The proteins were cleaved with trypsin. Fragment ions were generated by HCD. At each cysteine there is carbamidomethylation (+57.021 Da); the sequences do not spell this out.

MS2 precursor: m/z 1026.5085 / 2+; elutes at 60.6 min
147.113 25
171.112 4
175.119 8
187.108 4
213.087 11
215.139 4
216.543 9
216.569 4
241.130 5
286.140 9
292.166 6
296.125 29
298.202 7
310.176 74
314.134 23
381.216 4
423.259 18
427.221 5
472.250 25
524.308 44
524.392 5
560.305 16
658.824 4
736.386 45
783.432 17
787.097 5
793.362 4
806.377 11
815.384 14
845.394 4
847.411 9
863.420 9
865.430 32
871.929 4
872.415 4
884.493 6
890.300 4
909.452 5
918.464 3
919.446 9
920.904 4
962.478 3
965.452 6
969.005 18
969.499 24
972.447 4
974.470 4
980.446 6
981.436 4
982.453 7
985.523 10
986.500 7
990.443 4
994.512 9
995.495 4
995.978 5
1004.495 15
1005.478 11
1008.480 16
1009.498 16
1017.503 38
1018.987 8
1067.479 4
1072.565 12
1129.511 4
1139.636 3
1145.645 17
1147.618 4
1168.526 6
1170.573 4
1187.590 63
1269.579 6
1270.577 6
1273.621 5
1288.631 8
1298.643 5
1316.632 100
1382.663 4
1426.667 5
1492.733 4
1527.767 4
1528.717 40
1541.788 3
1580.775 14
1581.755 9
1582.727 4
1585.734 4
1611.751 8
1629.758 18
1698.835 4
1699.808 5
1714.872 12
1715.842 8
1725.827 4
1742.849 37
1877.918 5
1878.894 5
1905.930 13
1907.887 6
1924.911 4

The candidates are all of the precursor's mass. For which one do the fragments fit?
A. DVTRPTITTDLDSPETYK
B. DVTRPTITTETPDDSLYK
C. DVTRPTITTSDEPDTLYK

It's C: DVTRPTITTSDEPDTLYK.

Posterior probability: 99%
Ion assignments: y1 (147.113), a2 (187.108), PD internal (213.087), TI internal (215.139), y2-H2O (292.166), PDT-H2O internal (296.125), y2 (310.176), PDT internal (314.134), y3 (423.259), PDTL internal (427.221), b4 (472.250), y4 (524.308), b12^2 (658.824), y6 (736.386), b7 (783.432), b15-H2O^2 (806.377), b15^2 (815.384), y7-H2O (847.411), b16-NH3^2 (863.420), y7 (865.430), b16^2 (871.929), b8 (884.493), y16^2 (919.446), y17^2 (969.005), y17^2 M+1 (969.499), y8 (980.446), b9 (985.523), parent-H2O^2 (1017.503), y9 (1067.479), b10 (1072.565), y10 (1168.526), b11-NH3 (1170.573), b11 (1187.590), y11 (1269.579), y11 M+1 (1270.577), a12 (1288.631), b12-H2O (1298.643), b12 (1316.632), y12 (1382.663), b14 (1528.717), y14 (1580.775), b15-H2O (1611.751), b15 (1629.758), b16-NH3 (1725.827), b16 (1742.849), a17 (1877.918), b17 (1905.930)